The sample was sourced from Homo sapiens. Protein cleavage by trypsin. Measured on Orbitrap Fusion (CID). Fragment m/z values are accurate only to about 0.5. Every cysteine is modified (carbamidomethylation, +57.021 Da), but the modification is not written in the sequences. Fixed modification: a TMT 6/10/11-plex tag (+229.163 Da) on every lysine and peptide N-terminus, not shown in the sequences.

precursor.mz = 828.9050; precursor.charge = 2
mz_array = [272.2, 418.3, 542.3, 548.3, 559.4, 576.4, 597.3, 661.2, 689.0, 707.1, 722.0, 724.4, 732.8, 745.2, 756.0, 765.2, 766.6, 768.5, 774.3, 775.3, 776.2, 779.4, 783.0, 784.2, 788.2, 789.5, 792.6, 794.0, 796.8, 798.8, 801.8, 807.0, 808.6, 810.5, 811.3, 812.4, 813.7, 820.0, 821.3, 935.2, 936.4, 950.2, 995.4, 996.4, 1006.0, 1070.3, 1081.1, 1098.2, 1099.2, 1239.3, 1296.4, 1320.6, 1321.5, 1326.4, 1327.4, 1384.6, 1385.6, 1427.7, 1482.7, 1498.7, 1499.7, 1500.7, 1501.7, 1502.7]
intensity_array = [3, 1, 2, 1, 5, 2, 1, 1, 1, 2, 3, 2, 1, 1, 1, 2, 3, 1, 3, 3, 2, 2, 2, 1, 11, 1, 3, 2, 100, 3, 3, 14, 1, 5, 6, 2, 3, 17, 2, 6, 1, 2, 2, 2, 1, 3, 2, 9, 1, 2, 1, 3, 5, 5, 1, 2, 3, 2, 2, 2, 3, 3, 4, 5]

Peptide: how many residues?
Its length is 12 residues.

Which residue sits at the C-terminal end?
Arginine, symbol R.

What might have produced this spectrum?
TSGTMNNYPTWR (prob. 99%)

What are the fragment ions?
b5 707.1, y5 722.0, prec-H2O^2 820.0, b6 821.3, b7 935.2, a8 1070.3, b8 1098.2, b8 13C 1099.2, y10 1239.3, y11 1326.4, y11 13C 1327.4, b11 1482.7

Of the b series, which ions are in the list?
b5, b6, b7, b8 and b11.